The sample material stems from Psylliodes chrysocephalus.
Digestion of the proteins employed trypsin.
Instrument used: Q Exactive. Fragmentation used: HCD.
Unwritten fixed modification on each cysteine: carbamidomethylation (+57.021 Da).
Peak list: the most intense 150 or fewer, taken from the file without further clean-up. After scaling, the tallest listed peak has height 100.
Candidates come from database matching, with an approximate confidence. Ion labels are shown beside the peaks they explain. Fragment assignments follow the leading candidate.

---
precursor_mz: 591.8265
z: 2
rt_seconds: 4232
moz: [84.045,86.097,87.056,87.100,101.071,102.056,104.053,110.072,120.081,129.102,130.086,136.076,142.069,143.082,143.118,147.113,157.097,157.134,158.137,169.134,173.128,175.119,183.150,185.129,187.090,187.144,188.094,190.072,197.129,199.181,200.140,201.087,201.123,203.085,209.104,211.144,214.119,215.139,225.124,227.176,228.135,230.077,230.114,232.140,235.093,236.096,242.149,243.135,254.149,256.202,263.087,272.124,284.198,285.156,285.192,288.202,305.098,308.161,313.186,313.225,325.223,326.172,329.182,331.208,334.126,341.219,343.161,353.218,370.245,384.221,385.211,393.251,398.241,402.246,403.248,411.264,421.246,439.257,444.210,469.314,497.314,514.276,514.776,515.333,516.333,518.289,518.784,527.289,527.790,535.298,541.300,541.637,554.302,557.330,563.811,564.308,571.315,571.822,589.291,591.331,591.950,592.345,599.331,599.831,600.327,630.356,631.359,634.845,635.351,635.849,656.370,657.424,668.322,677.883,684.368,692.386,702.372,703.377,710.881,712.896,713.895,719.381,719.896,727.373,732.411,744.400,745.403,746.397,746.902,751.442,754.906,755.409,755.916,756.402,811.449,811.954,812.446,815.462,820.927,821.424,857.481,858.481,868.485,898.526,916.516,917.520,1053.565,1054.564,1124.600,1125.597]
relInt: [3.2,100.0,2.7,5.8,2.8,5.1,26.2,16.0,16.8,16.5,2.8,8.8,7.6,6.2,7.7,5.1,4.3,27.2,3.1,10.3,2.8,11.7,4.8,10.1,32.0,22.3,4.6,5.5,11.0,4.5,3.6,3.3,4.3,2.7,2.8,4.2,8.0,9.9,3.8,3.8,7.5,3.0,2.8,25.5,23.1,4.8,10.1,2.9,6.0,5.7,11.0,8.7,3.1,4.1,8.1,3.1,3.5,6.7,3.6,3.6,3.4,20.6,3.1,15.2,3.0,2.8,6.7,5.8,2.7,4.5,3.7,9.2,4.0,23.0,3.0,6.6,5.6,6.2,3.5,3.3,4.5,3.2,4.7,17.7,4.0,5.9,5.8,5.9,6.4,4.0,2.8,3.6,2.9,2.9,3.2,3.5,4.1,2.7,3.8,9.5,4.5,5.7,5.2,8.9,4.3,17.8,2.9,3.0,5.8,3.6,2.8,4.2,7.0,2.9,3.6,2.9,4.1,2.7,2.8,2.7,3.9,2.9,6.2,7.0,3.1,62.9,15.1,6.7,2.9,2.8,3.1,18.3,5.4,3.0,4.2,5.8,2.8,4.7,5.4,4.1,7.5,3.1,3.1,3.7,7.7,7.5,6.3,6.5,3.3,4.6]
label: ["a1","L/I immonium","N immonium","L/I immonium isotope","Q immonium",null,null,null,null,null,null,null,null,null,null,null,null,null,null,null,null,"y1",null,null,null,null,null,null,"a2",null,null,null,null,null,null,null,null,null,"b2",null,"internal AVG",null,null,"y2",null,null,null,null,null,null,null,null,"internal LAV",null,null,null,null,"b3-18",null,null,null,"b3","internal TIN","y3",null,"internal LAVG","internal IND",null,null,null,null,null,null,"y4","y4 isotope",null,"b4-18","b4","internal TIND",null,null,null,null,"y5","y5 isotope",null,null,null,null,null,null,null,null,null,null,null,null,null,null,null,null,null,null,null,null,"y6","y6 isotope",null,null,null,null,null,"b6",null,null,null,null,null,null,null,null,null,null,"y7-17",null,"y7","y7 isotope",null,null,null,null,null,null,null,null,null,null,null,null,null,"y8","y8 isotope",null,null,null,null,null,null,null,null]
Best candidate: (-17.03)-QITINDLAVGR
Match probability: 99%
Modified residues: cyclisation to pyroglutamate on the N-terminus
Elemental formula: C51H87N15O17
Calculated mass: 1181.6404 Da
Share of listed intensity explained: 37%
Bond coverage: 9 of 10
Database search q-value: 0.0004
Organism: Psylliodes chrysocephalus
Observed mass: 1181.638 Da
Order not fixed by the main ion series: Q1-I2